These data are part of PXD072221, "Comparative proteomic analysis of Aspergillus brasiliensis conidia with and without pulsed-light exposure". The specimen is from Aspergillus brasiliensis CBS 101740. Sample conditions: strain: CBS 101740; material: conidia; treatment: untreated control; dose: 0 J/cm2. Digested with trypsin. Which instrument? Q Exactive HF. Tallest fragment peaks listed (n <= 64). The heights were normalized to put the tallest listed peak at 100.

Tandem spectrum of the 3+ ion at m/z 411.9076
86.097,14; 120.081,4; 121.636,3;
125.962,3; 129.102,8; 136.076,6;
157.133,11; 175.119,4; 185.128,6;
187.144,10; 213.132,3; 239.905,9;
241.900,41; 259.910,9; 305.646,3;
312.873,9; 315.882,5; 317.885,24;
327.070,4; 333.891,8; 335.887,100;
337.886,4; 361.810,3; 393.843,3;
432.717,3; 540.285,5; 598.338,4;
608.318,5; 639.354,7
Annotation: 86.097 immonium L/I, 120.081 immonium F, 129.102 b2++, 136.076 immonium Y, 175.119 y1, 432.717 y6++, 598.338 y4
Top hit: KKIHEYLFR
Reliability: good
Could also be: none close
Modifications: none
Calculated monoisotopic mass: 1232.7030 Da
Matched intensity: 14%
Bond coverage: 4 of 8
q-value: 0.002
Source protein: Plectin/eS10 N-terminal domain-containing protein (ASPBRDRAFT_205502, A0A1L9UNZ4)
Species: Aspergillus brasiliensis